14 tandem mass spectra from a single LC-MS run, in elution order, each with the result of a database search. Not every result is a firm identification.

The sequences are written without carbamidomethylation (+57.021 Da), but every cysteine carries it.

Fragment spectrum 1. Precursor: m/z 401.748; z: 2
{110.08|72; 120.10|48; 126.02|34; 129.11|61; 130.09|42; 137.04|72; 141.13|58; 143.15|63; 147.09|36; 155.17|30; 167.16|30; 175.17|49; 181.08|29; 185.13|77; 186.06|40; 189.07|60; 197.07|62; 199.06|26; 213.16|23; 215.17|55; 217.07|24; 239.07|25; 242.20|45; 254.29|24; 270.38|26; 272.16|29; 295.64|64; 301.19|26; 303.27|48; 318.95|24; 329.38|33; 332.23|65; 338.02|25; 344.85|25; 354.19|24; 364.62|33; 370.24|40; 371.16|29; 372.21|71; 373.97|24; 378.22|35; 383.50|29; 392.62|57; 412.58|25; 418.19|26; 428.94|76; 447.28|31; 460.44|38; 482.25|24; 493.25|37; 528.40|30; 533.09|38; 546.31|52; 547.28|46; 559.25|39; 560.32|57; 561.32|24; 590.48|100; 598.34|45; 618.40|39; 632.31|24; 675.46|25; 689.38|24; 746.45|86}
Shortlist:
#1 VLPDGK[Label:13C(6)15N(2)]R[Label:13C(6)15N(4)] [moderate]
Ions assigned: 167.16 (y1-H2O) | 185.13 (y1 or a2) | 213.16 (b2) | 295.64 (y5++) | 303.27 (y2-H2O) | 378.22 (y3) | 392.62 (precursor-H2O++) | 482.25 (b5) | 493.25 (y4) | 590.48 (y5) | 618.40 (b6)

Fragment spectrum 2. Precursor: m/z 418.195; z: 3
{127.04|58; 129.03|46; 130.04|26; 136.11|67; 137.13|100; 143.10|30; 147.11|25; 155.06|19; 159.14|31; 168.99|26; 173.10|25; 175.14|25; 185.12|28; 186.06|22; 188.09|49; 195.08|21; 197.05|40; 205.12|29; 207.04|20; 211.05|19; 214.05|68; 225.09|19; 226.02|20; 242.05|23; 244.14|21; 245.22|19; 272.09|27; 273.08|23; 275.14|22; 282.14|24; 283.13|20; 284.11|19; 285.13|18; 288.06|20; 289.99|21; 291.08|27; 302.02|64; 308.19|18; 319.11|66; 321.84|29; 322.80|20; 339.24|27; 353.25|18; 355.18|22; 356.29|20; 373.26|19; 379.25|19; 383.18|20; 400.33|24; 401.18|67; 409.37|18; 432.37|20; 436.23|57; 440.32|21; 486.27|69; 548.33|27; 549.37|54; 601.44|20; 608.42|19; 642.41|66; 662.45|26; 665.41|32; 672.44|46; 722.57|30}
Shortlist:
#1 GDECELLGHSK[Label:13C(6)15N(2)] [strong]
PTMs: a heavy SILAC label on K11
Calculated monoisotopic mass: 1251.5645 Da
Explained intensity: 21%
Order not shown by the fragments: G1-D2, C4-E5, S10-K11
Ions assigned: 137.13 (y1-H2O) | 155.06 (y1 or b2-H2O) | 173.10 (b2) | 242.05 (y2) | 275.14 (y5++) | 302.02 (b3) | 379.25 (y3) | 409.37 (b7++) | 436.23 (y4) | 549.37 (y5) | 662.45 (y6)

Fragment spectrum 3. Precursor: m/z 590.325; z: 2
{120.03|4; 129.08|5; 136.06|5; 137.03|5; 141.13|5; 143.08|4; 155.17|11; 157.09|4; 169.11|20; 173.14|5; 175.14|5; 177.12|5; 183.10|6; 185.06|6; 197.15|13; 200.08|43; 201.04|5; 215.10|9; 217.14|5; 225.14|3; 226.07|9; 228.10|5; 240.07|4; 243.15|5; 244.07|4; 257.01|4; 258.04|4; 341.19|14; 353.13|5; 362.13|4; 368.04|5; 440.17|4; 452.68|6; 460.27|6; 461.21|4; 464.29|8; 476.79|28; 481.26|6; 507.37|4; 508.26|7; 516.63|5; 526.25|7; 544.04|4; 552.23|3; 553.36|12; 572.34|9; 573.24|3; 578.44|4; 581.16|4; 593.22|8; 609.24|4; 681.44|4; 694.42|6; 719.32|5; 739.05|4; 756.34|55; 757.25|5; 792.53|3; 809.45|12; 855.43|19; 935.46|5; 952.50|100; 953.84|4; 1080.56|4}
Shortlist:
#1 ELQQQLVDAK[Label:13C(6)15N(2)] [very strong]
PTMs: a heavy SILAC label on K10
Calculated monoisotopic mass: 1178.6387 Da
Explained intensity: 18%
Order not shown by the fragments: E1-L2
Ions assigned: 137.03 (y1-H2O) | 155.17 (y1) | 215.10 (a2) | 225.14 (b2-H2O) | 226.07 (y2) | 243.15 (b2) | 341.19 (y3) | 353.13 (b3-H2O) | 440.17 (y4) | 481.26 (b4-H2O) | 553.36 (y5) | 609.24 (b5-H2O) | 681.44 (y6) | 792.53 (y7-NH3) | 809.45 (y7)

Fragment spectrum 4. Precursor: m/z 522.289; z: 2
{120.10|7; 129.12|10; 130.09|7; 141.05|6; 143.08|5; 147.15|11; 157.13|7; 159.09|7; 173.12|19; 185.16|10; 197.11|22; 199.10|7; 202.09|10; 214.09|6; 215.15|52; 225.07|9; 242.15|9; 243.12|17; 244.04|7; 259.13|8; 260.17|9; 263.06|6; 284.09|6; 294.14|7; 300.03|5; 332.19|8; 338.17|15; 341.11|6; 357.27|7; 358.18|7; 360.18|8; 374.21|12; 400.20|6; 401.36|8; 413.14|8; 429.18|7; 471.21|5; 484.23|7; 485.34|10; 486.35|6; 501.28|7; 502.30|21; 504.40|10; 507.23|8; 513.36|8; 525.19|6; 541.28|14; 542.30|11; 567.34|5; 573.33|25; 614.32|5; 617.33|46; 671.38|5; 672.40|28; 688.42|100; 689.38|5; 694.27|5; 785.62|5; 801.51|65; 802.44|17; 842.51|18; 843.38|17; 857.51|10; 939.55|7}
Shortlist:
#1 NSGLVSITSR[Label:13C(6)15N(4)] [strong]
#2 ELLADQNLK [very weak]
PTMs: a heavy SILAC label on R10
Calculated monoisotopic mass: 1042.5646 Da
Explained intensity: 17%
Order not shown by the fragments: N1-S2, S6-I7, T8-S9
Ions assigned (first sequence): 185.16 (y1) | 202.09 (b2) | 242.15 (b3-NH3) | 259.13 (b3) | 471.21 (b5) | 513.36 (precursor-H2O++) | 541.28 (b6-NH3) | 573.33 (y5) | 671.38 (b7) | 672.40 (y6) | 785.62 (y7) | 842.51 (y8)

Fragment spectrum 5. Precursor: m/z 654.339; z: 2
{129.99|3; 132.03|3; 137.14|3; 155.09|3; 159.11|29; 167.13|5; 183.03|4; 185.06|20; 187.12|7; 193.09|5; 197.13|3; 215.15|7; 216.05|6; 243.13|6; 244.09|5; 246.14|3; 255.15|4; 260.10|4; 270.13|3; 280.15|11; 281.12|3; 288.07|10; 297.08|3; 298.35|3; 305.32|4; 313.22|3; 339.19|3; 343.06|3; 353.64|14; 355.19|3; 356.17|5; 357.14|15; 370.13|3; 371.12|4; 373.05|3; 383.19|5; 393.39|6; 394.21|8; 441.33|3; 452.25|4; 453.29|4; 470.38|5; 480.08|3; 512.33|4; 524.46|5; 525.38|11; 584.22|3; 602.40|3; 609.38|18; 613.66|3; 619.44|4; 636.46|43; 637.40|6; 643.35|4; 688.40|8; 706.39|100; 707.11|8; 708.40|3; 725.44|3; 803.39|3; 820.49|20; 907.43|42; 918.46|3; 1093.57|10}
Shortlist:
#1 ITWSNPPAQGAR[Label:13C(6)15N(4)] [very strong]
PTMs: a heavy SILAC label on R12
Calculated monoisotopic mass: 1306.6658 Da
Explained intensity: 57%
Order not shown by the fragments: I1-T2, G10-A11
Ions assigned: 159.11 (imm W) | 167.13 (y1-H2O) | 185.06 (y1) | 187.12 (a2) | 197.13 (b2-H2O) | 215.15 (b2) | 305.32 (y6++) | 313.22 (y3) | 353.64 (y7++) | 383.19 (b3-H2O) | 441.33 (y4) | 470.38 (b4-H2O) | 512.33 (y5) | 584.22 (b5-H2O) | 602.40 (b5) | 609.38 (y6) | 688.40 (y7-H2O) | 706.39 (y7) | 803.39 (y8-NH3) | 820.49 (y8) | 907.43 (y9) | 1093.57 (y10)

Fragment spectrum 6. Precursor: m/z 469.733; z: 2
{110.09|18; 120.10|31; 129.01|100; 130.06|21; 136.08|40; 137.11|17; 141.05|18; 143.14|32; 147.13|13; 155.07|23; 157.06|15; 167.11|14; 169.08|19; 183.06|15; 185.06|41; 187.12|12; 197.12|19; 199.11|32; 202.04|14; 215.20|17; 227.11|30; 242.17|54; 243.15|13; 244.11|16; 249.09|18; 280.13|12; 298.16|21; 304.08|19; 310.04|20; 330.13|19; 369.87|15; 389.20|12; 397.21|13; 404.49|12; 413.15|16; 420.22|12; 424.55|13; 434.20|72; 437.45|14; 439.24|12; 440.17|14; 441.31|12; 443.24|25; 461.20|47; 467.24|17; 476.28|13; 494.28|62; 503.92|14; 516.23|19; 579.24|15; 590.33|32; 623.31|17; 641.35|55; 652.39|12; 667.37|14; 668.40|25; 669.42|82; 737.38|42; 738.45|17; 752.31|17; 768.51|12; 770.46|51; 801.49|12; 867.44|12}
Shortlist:
#1 APEFPSYK [strong]
PTMs: none
Calculated monoisotopic mass: 937.4545 Da
Explained intensity: 32%
Order not shown by the fragments: S6-Y7
Ions assigned: 120.10 (imm F) | 136.08 (imm Y) | 141.05 (a2) | 147.13 (y1) | 169.08 (b2) | 280.13 (b3-H2O) | 298.16 (b3) | 397.21 (y3) | 434.20 (y7++) | 461.20 (precursor-H2O++) | 476.28 (y4-H2O) | 494.28 (y4) | 623.31 (y5-H2O) | 641.35 (y5) | 770.46 (y6) | 867.44 (y7)

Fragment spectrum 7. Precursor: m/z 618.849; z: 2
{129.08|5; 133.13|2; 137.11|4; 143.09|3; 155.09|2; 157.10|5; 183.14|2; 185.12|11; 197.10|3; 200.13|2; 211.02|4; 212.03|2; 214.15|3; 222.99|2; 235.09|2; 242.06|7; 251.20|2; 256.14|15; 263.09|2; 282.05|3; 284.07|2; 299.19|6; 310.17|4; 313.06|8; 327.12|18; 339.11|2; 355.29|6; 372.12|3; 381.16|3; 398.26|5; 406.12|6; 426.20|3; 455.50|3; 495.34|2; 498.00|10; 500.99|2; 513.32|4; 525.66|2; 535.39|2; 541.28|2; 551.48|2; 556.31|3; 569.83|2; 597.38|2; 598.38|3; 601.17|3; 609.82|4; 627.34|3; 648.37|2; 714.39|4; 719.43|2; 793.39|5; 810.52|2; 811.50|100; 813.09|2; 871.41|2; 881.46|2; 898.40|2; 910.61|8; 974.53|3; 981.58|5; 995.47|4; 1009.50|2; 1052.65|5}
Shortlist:
#1 ALAAVPSAGSVQR[Label:13C(6)15N(4)] [very strong]
PTMs: a heavy SILAC label on R13
Calculated monoisotopic mass: 1235.6862 Da
Explained intensity: 58%
Order not shown by the fragments: A1-A3, G9-V11, Q12-R13
Ions assigned: 157.10 (a2) | 185.12 (y1 or b2) | 256.14 (b3) | 299.19 (a4) | 313.06 (y2) | 327.12 (b4) | 398.26 (a5) | 426.20 (b5) | 495.34 (a6) | 556.31 (y5) | 627.34 (y6) | 714.39 (y7) | 793.39 (y8-H2O) | 811.50 (y8) | 910.61 (y9) | 981.58 (y10)

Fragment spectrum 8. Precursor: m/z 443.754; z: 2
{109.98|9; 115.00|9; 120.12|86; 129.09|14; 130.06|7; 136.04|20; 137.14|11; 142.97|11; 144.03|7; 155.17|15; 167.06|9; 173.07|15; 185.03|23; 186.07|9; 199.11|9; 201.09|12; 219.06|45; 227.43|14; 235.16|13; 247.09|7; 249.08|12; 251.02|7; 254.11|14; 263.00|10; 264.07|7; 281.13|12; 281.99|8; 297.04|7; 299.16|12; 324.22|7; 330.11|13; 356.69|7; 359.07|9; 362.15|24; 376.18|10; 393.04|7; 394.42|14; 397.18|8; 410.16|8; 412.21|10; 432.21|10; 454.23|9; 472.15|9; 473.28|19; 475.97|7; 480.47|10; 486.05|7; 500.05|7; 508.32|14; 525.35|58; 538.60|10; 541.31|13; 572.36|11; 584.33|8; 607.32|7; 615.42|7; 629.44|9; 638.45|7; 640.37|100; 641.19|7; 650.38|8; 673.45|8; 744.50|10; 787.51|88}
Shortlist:
#1 VFDLLNR[Label:13C(6)15N(4)] [very strong]
PTMs: a heavy SILAC label on R7
Calculated monoisotopic mass: 885.4948 Da
Explained intensity: 50%
Order not shown by the fragments: none
Ions assigned: 120.12 (imm F) | 185.03 (y1) | 219.06 (a2) | 247.09 (b2) | 281.13 (y2-H2O) | 299.16 (y2) | 362.15 (b3) | 394.42 (y6++) | 412.21 (y3) | 508.32 (y4-NH3) | 525.35 (y4) | 640.37 (y5) | 641.19 (y5 isotope) | 787.51 (y6)

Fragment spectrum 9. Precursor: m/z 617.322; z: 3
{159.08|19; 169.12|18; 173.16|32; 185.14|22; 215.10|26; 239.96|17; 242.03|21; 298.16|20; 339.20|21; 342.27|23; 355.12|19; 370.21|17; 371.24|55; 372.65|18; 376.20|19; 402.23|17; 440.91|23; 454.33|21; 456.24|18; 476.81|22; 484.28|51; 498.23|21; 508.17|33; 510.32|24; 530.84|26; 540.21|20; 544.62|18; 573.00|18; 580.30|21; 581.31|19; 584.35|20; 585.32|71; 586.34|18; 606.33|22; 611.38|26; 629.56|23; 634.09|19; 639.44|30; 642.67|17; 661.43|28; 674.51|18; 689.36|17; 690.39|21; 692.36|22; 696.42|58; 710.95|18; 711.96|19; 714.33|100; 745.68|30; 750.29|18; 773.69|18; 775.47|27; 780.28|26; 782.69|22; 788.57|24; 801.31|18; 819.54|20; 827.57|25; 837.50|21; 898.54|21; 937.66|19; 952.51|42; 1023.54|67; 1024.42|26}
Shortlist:
#1 DASVHTLLDALETLGER[Label:13C(6)15N(4)] [very strong]
PTMs: a heavy SILAC label on R17
Calculated monoisotopic mass: 1848.9457 Da
Explained intensity: 40%
Order not shown by the fragments: D1-H5, T6-L8, G15-E16
Ions assigned: 159.08 (a2) | 169.12 (b2-H2O) | 185.14 (y1) | 371.24 (y3) | 476.81 (b9++) | 484.28 (y4) | 510.32 (b5) | 585.32 (y5) | 586.34 (y5 isotope) | 696.42 (y6-H2O or a7) | 714.33 (y6) | 827.57 (y7) | 837.50 (b8) | 898.54 (y8) | 952.51 (b9) | 1023.54 (b10) | 1024.42 (b10 isotope)

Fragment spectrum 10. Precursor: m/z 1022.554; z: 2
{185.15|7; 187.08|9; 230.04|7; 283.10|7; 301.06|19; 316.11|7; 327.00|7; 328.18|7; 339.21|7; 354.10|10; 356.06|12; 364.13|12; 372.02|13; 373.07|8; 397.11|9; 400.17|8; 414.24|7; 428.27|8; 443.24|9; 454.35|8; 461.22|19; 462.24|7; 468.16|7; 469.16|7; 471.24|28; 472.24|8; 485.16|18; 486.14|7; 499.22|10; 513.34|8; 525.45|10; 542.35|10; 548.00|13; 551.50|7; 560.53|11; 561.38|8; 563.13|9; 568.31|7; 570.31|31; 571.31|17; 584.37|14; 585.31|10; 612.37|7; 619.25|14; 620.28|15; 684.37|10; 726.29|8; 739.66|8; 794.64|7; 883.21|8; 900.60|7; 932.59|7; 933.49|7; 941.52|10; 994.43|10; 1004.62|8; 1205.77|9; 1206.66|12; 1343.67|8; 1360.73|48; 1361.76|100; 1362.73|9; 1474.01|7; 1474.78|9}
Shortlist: no peptide assigned

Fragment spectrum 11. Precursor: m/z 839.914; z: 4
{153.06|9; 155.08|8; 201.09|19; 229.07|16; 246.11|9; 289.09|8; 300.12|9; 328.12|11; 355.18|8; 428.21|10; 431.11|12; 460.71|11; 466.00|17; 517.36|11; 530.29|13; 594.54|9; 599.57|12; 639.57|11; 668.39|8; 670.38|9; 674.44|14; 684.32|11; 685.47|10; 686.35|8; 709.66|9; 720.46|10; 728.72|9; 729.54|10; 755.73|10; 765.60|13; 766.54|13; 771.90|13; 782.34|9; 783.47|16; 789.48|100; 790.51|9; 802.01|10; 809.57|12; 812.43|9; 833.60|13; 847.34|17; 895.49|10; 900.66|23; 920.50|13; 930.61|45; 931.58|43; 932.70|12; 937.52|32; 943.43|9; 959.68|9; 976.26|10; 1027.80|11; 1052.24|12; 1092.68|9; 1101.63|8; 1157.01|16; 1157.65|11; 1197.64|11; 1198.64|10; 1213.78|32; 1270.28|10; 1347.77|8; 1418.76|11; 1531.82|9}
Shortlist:
#1 SDPMVQCIIEESGEHIIAGAGELHLEICLK[Label:13C(6)15N(2)] [very strong]
PTMs: a heavy SILAC label on K30
Calculated monoisotopic mass: 3355.6342 Da
Explained intensity: 34%
Order not shown by the fragments: S1-D2, E11-I16, G19-E22, E26-I27, C28-L29
Ions assigned: 155.08 (y1) | 300.12 (b3) | 428.21 (y3) | 431.11 (b4) | 517.36 (y8++) | 530.29 (b5) | 670.38 (y5) | 674.44 (y12++) | 771.90 (y21+++) | 783.47 (y6) | 809.57 (y22+++) | 900.66 (y24+++) | 920.50 (y7) | 937.52 (y25-H2O+++ or y25-NH3+++) | 943.43 (y25+++) | 1052.24 (y28+++) | 1092.68 (y20++) | 1157.01 (y21++) | 1213.78 (y22++) | 1270.28 (y23++) | 1347.77 (y12) | 1418.76 (y13) | 1531.82 (y14)

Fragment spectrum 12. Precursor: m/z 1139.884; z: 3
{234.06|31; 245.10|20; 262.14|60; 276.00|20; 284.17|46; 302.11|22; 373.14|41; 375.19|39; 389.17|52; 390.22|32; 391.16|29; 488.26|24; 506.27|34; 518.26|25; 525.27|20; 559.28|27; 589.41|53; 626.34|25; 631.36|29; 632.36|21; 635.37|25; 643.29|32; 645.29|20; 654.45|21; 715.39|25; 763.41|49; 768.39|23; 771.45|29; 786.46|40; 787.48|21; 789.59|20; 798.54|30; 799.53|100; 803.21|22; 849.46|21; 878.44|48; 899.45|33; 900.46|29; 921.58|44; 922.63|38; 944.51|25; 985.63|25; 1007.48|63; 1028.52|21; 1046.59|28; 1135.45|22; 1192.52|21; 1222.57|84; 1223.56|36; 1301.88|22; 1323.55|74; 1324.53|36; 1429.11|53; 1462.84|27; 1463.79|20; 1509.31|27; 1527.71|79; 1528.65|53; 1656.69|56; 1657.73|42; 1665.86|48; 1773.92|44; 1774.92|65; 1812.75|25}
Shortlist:
#1 LFQVSTLDAALSGTLSGVEGFTSQEDQEMLSR selected as M+1 [moderate]
Ions assigned: 245.10 (y2-NH3) | 262.14 (y2) | 375.19 (y3) | 389.17 (b3) | 488.26 (b4 or y4-H2O) | 506.27 (y4) | 635.37 (y5) | 763.41 (y6) | 771.45 (b7-H2O) | 789.59 (b7) | 803.21 (b16++) | 878.44 (y7) | 1007.48 (y8) | 1028.52 (b10-H2O) | 1046.59 (b10) | 1135.45 (y9) | 1222.57 (y10) | 1223.56 (y10 isotope) | 1323.55 (y11) | 1324.53 (y11 isotope) | 1527.71 (y13) | 1528.65 (y13 isotope) | 1656.69 (y14) | 1657.73 (y14 isotope) | 1812.75 (y16)

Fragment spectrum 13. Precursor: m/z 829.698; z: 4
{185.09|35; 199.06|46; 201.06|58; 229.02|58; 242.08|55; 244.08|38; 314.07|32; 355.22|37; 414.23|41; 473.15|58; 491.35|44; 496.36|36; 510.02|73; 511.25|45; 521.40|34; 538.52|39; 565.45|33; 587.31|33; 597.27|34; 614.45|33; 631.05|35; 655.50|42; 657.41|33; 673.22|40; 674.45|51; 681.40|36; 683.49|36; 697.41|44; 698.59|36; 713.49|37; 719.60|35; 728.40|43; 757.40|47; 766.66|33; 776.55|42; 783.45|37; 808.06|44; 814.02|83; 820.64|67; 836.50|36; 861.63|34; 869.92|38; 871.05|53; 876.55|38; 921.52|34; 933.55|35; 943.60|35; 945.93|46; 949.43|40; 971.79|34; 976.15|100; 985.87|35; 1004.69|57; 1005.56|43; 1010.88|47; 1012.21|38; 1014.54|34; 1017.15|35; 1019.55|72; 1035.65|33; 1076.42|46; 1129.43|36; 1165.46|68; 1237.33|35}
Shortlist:
#1 LLGTQHGEGNSALSPLNPGELLIALHNIDSVK[Label:13C(6)15N(2)] [strong]
PTMs: a heavy SILAC label on K32
Calculated monoisotopic mass: 3314.7714 Da
Explained intensity: 20%
Order not shown by the fragments: L1-E8, G9-A12, P15-L16, N17-I23, N27-K32
Ions assigned: 683.49 (y6) | 820.64 (y7) | 836.50 (b8) | 871.05 (y16++) | 933.55 (y8) | 976.15 (y18++) | 1004.69 (y9) | 1005.56 (y9 isotope) | 1019.55 (y19++) | 1076.42 (y20++)

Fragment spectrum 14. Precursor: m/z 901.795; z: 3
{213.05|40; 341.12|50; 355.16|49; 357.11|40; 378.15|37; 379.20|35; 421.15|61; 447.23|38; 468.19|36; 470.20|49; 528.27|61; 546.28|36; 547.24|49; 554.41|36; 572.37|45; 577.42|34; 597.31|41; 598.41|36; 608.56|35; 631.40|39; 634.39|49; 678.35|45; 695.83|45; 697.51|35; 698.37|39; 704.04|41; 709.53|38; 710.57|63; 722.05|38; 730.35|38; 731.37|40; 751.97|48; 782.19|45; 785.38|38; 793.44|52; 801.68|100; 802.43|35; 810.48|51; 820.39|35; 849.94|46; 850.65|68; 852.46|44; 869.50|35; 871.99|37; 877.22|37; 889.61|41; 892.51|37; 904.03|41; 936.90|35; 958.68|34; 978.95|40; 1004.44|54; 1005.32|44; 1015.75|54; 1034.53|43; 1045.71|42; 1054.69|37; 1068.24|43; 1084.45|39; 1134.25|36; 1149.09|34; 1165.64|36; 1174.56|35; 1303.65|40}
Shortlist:
#1 VSGYLNLAADLAHNFTDGLAIGASFR[Label:13C(6)15N(4)] [weak]
Ions assigned: 547.24 (y5) | 634.39 (b6) | 731.37 (y7) | 850.65 (y16++) | 978.95 (y19++) | 1004.44 (b10) | 1005.32 (b10 isotope) | 1149.09 (y22++)

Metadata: Material from Homo sapiens was analysed. The sample: strain: HEK293 Flp-In T-REx; material: whole cell lysate; medium: SILAC DMEM high glucose with 10% dialyzed FBS; time: 72 h after siRNA transfection; silac mix: TRABD siRNA versus non-targeting siRNA. Enzymatic digestion was performed using trypsin. Acquired on Orbitrap Ascend with HCD. Fragment tolerance: 0.5 m/z.